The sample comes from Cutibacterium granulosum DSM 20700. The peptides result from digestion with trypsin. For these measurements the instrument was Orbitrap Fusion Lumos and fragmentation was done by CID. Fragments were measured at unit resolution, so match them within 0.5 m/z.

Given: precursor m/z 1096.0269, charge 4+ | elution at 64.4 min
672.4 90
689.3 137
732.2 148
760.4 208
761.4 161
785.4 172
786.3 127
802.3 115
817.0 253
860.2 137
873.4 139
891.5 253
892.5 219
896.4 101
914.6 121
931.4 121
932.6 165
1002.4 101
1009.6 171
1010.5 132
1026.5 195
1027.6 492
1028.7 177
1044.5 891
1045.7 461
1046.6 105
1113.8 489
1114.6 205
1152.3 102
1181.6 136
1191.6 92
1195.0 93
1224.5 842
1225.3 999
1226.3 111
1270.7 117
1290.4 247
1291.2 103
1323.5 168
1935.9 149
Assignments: y10 at 1181.6, y22++ at 1224.5, b7 at 689.3, b8 at 802.3, b9 at 931.4, b12 at 1270.7, y6-NH3 at 760.4, b7-NH3 at 672.4, b8-NH3 at 785.4, b9-NH3 at 914.6, b10-H2O or y9-H2O at 1026.5, b10-NH3 or y9-NH3 at 1027.6, y9 or b10 at 1044.5
Candidate peptides: {"TTDVTGNIELPEGTEMVM(+15.99)PGDNTTMSVHLIHPVAMEEQLK": "30%", "TTDVTGNIELPEGTEM(+15.99)VMPGDNTTMSVHLIHPVAMEEQLK": "25%"}
The fragments leave the site open.
Neutral mass: 4380.078 Da